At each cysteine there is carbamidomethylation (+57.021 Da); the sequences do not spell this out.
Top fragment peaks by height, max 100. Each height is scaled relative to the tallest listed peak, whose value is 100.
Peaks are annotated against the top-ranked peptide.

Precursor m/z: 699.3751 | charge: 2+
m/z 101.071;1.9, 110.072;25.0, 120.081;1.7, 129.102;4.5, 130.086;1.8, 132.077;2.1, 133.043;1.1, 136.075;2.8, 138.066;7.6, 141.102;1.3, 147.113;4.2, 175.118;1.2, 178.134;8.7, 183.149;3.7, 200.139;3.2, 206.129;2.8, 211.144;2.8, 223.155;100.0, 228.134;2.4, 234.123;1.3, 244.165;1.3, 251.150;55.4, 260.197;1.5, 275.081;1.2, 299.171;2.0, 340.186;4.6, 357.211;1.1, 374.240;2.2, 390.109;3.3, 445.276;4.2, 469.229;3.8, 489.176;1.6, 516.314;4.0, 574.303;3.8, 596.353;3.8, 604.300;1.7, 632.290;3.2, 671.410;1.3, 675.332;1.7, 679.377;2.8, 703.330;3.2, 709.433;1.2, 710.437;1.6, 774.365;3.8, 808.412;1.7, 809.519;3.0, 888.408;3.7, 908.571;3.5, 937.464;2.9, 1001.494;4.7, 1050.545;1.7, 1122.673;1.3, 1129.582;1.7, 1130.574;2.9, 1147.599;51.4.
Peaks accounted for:
| m/z | ion |
|---|---|
| 147.113 | y1 +K |
| 260.197 | y2 +L |
| 374.240 | y3 +N |
| 445.276 | y4 +A |
| 516.314 | y5 +A |
| 679.377 | y6 +Y |
| 808.412 | y7 +E |
| 937.464 | y8 +E |
| 1050.545 | y9 +L |
| 1147.599 | y10 +P |
| 574.303 | y10²⁺ |
| 251.150 | b2 +HI |
| 129.102 | y1-H2O |
| 130.086 | y1-NH3 |
| 357.211 | y3-NH3 |
| 1129.582 | y10-H2O |
| 1130.574 | y10-NH3 |
| 223.155 | a2 |
| 183.149 | int. IP-CO |
| 200.139 | int. NL-CO |
| 211.144 | int. IP |
| 228.134 | int. NL |
| 299.171 | int. ANL |
| 340.186 | int. PLE |
| 469.229 | int. PLEE |
| 632.290 | int. PLEEY |
| 703.330 | int. PLEEYA |
| 110.072 | Imm-H |
| 136.075 | Imm-Y |
Likeliest peptide: HIPLEEYAANLK
Confidence: high
Alternative assignments: none in contention
PTMs: none; Elemental formula: C64H100N16O19; Calculated mass: 1396.7351 Da; Mass error: +0.4 ppm; Matched intensity: 82%; Source protein: Isoamyl acetate-hydrolyzing esterase 1 homolog (IAH1, Q2TAA2); Protein positions: 101-112; Species: Homo sapiens; Precursor neutral mass: 1396.736 Da; Order taken from the database: H1-I2

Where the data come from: The material is from Homo sapiens. Experimental condition: run type: fraction series; strain: Hep3B; material: cells; health: hepatocellular carcinoma; method: Q Exactive, data-dependent LC-MS/MS; fraction: fraction 6. MS2 fragmentation method: HCD.